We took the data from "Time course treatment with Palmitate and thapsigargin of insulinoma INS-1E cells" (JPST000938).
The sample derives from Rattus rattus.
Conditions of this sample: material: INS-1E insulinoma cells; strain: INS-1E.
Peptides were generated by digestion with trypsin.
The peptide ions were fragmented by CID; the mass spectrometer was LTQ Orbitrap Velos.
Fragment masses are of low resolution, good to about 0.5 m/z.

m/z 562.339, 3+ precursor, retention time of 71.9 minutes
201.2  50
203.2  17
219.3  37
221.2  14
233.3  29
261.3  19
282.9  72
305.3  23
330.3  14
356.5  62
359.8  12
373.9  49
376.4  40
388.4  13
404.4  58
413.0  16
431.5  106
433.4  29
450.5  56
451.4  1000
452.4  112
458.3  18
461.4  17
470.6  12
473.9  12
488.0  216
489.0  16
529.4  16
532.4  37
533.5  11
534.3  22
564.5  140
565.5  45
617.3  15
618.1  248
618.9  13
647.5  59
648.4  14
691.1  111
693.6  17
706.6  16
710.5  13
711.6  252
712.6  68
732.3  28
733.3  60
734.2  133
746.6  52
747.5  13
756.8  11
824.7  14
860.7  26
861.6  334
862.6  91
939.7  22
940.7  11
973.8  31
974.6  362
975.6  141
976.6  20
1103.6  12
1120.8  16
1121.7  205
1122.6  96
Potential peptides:
1) [iTRAQ8plex]-VQDVDLFIK[iTRAQ8plex] | 99%
PTMs: an iTRAQ 8-plex tag on the N-terminus and an iTRAQ 8-plex tag on K9; Formula: C64[13C]14H129N17[15N]2O21; Theoretical neutral mass: 1684.0021 Da; Matched intensity: 81%; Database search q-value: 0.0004; Source protein: O-phosphoseryl-tRNA(Sec) selenium transferase (Sepsecs, A6IJH3); Measured neutral mass: 1683.995 Da; Order taken from the database: none
Peak annotations:
282.9: y2^2
356.5: y3^2
373.9: b4^2
376.4: a1
404.4: b1
431.5: b5^2
433.4: y1-H2O
451.4: y1
452.4: y1+i
488.0: b6^2
532.4: b2
533.5: b2+i
564.5: y2
565.5: y2+i
618.1: b8^2
647.5: b3
648.4: b3+i
711.6: y3
712.6: y3+i
746.6: b4
747.5: b4+i
824.7: y4
861.6: b5
862.6: b5+i
939.7: y5
940.7: y5+i
974.6: b6
975.6: b6+i
1121.7: b7
1122.6: b7+i